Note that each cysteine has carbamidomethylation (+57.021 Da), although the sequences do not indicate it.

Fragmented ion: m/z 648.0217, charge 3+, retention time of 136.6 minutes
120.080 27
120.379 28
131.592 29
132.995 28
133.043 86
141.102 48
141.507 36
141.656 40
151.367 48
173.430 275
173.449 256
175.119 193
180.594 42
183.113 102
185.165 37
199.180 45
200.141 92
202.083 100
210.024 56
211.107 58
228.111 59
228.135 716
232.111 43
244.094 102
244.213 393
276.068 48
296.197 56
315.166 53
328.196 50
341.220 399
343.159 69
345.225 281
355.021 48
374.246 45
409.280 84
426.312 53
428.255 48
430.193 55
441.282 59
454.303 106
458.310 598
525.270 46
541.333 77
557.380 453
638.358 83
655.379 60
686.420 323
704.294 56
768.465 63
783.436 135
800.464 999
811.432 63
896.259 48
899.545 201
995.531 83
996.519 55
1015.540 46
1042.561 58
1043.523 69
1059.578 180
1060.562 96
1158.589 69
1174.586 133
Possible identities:
* LNIISNLDCVNEVIGIR 99%
Modified residues: only the fixed ones; Formula: C83H144N24O27S; Explained intensity: 65%; Bonds covered: 13 of 16; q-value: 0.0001; Measured neutral mass: 1941.043 Da; Order taken from the database: L1-N2, D8-C9, G15-I16
Fragment annotation:
120.080 27 ?
120.379 28 ?
131.592 29 ?
132.995 28 ?
133.043 86 immonium C(cam)
141.102 48 ?
141.507 36 ?
141.656 40 ?
151.367 48 ?
173.430 275 ?
173.449 256 ?
175.119 193 y1
180.594 42 ?
183.113 102 ?
185.165 37 ?
199.180 45 ?
200.141 92 a2
202.083 100 int. SN
210.024 56 ?
211.107 58 b2-NH3
228.111 59 ?
228.135 716 b2
232.111 43 ?
244.094 102 int. NE
244.213 393 ?
276.068 48 ?
296.197 56 ?
315.166 53 int. ISN
328.196 50 y3-NH3
341.220 399 b3
343.159 69 int. NLD
345.225 281 y3
355.021 48 ?
374.246 45 ?
409.280 84 ?
426.312 53 a4
428.255 48 ?
430.193 55 int. SNLD
441.282 59 y4-NH3
454.303 106 b4
458.310 598 y4
525.270 46 ?
541.333 77 b5
557.380 453 y5
638.358 83 b6-NH3
655.379 60 b6
686.420 323 y6
704.294 56 ?
768.465 63 b7
783.436 135 y7-NH3
800.464 999 y7
811.432 63 ?
896.259 48 ?
899.545 201 ?
995.531 83 ?
996.519 55 ?
1015.540 46 ?
1042.561 58 ?
1043.523 69 b9
1059.578 180 ?
1060.562 96 ?
1158.589 69 ?
1174.586 133 y10

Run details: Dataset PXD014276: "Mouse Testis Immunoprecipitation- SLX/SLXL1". The sample was obtained from Mus musculus. Immunoprecipitation of SLX/SLXL1 from mouse testis lysate followed by mass spectrometry. Testes from wild type, Slx knockout, Slxl1 knockout and double knockout males were compared to identify interacting proteins. Sample conditions: material: testis lysate; treatment: SLX/SLXL1 antibody immunoprecipitation. Digestion: trypsin. These are HCD spectra.